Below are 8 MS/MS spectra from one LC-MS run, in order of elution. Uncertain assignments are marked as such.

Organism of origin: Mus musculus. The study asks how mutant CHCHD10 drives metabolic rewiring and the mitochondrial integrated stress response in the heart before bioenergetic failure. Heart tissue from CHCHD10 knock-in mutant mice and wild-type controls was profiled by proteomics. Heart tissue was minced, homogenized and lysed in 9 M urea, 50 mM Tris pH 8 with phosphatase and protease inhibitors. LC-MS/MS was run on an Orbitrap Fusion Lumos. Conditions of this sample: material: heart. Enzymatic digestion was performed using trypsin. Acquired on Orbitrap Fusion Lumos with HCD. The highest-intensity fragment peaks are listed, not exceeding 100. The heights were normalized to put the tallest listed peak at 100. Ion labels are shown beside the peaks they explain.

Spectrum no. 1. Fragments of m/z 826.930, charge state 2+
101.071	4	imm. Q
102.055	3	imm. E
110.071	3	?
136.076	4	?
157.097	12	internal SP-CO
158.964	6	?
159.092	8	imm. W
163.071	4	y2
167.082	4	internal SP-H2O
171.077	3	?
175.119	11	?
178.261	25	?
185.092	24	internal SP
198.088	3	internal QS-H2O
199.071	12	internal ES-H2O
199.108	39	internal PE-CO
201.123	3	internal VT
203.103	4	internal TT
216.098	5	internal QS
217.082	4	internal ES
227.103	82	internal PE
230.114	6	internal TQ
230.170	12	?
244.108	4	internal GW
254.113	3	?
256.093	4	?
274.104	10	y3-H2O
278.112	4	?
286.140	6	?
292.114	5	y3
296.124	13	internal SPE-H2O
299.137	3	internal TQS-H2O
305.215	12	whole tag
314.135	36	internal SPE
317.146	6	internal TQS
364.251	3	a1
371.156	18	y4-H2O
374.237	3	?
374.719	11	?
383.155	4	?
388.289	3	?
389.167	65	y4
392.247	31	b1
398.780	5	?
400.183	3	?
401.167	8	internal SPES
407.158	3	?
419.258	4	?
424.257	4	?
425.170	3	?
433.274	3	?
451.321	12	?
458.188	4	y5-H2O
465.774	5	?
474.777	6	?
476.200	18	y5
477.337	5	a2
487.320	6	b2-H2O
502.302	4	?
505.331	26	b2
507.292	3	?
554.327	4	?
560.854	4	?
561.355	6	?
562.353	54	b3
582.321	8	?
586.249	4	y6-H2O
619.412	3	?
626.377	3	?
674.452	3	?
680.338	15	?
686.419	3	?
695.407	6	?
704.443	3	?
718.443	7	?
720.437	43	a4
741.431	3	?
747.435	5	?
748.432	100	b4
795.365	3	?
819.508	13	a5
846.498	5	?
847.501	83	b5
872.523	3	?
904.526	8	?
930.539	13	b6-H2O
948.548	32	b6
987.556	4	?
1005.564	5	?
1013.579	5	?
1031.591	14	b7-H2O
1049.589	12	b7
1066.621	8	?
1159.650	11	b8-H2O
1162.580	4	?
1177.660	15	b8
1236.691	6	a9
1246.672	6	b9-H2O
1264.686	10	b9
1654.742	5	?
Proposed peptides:
  (tmtpro)-SIGWVTTQSPESG | 99%
Share of listed intensity explained: 76%
Bond coverage: 11 of 12
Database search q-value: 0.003

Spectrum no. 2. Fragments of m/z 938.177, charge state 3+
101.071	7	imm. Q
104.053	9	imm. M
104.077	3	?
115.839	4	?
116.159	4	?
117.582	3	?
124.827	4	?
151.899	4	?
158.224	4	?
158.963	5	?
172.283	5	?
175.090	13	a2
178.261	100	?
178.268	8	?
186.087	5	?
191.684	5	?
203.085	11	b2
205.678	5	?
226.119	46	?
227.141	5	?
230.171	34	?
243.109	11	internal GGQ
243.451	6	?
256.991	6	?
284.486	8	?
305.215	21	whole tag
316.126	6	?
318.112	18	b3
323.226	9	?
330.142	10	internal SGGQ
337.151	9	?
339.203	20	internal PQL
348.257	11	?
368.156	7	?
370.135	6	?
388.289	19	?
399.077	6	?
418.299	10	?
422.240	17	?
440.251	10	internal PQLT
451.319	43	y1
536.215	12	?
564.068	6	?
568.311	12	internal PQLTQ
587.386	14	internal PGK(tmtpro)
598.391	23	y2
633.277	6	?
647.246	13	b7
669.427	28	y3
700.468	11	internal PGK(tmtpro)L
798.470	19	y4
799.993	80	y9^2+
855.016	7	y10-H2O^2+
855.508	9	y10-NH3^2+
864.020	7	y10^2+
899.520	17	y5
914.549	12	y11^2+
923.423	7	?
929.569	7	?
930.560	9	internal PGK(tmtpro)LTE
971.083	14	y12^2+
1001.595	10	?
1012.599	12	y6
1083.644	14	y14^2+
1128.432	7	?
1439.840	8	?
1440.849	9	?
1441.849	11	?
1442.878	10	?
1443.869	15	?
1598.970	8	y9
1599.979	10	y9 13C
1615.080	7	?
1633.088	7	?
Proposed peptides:
  MADSGGQPQLTQPGK(tmtpro)LTEAFK(tmtpro) | 99%
Share of listed intensity explained: 50%
Bond coverage: 13 of 20
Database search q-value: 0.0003

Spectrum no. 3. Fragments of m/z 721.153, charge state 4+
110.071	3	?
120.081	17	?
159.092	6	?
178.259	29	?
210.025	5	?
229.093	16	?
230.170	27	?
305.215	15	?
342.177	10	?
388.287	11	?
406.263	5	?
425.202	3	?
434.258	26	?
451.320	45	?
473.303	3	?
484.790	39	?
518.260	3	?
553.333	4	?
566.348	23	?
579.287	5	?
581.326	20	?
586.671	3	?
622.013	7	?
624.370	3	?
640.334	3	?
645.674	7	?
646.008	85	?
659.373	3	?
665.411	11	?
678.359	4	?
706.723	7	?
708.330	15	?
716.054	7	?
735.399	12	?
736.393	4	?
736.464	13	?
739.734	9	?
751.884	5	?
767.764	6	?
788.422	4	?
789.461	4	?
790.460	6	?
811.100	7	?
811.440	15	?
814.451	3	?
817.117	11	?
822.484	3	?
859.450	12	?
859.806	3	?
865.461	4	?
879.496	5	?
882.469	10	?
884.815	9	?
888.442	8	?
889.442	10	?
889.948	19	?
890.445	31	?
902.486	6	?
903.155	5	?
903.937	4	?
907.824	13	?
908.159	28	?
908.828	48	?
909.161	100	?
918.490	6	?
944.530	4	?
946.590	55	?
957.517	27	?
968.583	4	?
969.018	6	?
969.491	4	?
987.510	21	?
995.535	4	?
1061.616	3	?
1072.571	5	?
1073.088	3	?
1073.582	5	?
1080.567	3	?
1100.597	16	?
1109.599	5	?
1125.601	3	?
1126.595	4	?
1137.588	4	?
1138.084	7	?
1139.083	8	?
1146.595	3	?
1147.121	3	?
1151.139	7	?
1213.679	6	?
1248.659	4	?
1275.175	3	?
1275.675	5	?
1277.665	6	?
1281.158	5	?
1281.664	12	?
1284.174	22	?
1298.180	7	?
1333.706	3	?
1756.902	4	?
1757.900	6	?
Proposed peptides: unidentified

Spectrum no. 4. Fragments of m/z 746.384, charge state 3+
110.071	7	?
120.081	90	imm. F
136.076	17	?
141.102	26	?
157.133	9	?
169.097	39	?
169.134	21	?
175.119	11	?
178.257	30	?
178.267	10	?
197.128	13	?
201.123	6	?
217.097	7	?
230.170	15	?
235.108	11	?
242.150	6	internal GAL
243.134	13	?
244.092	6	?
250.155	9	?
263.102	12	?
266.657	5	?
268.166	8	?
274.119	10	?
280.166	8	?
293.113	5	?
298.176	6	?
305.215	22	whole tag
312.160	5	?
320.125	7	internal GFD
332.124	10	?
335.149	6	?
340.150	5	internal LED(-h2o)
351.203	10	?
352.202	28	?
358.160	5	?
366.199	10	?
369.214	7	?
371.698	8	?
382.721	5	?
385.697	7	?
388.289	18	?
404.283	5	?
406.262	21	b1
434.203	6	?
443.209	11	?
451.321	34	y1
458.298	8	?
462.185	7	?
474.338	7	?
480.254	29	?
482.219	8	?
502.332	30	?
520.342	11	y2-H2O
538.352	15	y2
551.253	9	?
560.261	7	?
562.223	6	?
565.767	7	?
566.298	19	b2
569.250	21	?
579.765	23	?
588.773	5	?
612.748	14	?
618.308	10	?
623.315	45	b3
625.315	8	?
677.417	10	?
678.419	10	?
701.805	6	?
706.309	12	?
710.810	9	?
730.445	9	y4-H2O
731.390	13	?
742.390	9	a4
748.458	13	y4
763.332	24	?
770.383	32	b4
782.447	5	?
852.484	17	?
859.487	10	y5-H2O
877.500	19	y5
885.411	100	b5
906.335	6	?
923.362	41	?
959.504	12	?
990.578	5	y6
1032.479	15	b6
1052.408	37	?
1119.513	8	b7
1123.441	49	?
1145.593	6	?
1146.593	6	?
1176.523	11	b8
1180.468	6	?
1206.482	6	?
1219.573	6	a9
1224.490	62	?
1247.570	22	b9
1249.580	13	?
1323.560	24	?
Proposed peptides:
  (tmtpro)-TC(cam)GFDFSGALED(-h2o)ISK(tmtpro) | 80%
  (tmtpro)-TC(cam)GFDFSGALEDIS(-h2o)K(tmtpro) | 5%
The site of the modification is ambiguous.

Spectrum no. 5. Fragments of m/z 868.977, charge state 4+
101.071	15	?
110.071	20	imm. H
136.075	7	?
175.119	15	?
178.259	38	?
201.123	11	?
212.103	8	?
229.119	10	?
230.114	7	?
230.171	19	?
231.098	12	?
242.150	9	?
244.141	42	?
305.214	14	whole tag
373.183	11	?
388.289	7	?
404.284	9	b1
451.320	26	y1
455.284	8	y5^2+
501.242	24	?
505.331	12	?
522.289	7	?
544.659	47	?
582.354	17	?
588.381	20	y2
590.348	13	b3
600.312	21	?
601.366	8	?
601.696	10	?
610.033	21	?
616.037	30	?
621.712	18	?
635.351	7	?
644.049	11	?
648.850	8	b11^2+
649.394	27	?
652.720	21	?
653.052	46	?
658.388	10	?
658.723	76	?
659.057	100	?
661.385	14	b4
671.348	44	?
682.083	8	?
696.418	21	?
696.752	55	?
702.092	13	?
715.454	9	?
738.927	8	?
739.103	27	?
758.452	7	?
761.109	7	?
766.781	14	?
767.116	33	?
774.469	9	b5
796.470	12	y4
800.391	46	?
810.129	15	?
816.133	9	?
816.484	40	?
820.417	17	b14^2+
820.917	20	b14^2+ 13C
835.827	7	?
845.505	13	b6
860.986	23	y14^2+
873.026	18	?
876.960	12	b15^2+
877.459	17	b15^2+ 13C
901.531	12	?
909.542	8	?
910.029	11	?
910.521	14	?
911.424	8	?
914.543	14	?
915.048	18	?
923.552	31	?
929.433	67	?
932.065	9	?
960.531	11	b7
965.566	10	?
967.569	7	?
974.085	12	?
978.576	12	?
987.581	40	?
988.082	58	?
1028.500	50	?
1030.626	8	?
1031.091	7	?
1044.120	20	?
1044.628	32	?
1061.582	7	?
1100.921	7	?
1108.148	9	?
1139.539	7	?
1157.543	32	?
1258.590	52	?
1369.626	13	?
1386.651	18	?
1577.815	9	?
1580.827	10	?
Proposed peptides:
  (tmtpro)-VADALAN(deam)AAGHLDDLPGALSALSDLHAHK(tmtpro) | 90%
Share of listed intensity explained: 14%
Bond coverage: 13 of 28
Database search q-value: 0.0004

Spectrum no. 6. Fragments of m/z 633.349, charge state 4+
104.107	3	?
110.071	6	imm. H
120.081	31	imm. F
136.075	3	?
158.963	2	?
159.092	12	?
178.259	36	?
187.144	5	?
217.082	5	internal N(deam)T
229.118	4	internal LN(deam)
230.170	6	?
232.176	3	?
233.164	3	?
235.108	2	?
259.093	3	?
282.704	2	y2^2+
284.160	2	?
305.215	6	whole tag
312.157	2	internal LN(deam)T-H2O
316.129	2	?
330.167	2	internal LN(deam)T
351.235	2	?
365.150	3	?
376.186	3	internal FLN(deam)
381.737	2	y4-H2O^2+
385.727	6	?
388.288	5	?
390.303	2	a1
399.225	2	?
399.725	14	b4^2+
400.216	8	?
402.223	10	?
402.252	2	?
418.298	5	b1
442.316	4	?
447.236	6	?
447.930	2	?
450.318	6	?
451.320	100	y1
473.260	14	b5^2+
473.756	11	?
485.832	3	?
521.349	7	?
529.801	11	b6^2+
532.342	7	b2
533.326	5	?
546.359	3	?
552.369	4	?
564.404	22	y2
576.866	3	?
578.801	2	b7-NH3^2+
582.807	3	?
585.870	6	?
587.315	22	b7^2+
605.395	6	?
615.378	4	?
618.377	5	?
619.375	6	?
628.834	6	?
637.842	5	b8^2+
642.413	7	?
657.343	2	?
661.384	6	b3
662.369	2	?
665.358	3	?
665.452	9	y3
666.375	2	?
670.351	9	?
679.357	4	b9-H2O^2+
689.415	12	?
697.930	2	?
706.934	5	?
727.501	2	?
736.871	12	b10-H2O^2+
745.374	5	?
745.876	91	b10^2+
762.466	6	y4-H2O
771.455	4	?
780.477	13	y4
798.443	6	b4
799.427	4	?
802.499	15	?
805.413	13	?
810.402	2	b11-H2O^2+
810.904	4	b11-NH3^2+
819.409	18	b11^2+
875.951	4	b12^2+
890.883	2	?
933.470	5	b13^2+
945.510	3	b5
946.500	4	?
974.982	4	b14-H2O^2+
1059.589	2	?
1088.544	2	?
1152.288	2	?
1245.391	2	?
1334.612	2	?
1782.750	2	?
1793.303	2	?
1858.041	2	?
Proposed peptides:
  (tmtpro)-LNEHFLN(deam)TTDFLDTIK(tmtpro) | 95%
Share of listed intensity explained: 58%
Bond coverage: 14 of 15
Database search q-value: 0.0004

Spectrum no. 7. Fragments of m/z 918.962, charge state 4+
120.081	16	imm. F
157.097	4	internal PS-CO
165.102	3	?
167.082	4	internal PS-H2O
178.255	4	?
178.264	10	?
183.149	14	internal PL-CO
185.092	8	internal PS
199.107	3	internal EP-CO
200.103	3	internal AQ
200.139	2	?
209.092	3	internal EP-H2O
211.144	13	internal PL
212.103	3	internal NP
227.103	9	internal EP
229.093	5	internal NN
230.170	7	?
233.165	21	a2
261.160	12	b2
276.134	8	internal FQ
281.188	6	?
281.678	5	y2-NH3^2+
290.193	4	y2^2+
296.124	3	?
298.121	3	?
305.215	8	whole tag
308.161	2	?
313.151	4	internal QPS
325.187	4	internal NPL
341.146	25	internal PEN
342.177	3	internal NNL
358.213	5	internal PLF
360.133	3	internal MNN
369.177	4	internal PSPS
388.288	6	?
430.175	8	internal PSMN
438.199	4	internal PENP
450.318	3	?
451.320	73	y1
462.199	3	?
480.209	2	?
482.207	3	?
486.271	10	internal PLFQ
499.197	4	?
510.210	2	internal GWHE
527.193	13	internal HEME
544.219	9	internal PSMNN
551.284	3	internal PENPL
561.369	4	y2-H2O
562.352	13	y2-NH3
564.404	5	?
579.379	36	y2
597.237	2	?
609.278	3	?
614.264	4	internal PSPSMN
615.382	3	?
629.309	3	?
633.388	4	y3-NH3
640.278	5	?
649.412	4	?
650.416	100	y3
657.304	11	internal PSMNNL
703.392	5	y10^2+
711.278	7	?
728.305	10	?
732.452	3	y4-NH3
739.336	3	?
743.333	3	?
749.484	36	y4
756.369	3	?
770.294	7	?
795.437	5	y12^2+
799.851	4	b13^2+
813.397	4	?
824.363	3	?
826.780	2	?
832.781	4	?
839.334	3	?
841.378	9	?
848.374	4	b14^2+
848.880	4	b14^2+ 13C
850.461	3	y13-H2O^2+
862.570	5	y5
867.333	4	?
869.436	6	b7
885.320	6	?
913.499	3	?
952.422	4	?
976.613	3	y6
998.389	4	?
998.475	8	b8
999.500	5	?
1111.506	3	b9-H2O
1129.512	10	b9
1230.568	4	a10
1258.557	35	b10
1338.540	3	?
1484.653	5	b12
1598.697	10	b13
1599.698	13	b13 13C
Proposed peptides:
  FILDGWHEMEPENPLFQPSPSMNNLVAQK(tmtpro) | 99%
Share of listed intensity explained: 79%
Bond coverage: 16 of 28
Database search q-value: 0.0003

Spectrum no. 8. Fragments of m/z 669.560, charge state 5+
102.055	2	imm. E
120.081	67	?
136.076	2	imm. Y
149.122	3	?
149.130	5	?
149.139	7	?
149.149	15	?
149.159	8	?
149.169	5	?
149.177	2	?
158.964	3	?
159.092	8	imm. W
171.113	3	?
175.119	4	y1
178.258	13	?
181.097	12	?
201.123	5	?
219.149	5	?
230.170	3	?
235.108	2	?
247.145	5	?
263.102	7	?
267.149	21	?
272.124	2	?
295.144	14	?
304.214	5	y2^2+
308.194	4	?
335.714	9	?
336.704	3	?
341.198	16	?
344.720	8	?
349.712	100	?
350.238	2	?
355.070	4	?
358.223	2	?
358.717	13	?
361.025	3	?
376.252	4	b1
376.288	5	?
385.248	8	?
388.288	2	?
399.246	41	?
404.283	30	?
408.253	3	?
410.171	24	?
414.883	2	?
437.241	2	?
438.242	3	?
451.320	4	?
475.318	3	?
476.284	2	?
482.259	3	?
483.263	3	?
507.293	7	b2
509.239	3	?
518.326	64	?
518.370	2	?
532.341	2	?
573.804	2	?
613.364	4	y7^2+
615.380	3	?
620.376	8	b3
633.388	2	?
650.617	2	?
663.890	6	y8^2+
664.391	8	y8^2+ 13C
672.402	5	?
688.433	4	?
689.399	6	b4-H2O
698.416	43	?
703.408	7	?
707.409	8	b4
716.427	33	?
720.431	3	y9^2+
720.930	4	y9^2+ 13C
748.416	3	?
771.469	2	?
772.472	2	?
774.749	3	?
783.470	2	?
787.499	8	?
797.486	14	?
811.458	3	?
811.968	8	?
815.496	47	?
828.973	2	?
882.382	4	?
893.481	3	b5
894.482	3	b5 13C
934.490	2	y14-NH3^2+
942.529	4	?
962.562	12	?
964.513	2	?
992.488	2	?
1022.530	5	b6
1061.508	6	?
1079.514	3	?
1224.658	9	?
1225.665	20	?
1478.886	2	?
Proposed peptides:
  (tmtpro)-AMLSWEPPLEDGGSEITNYIIDK(tmtpro)R via the M+1 peak | 90%
Share of listed intensity explained: 10%
Bond coverage: 11 of 23
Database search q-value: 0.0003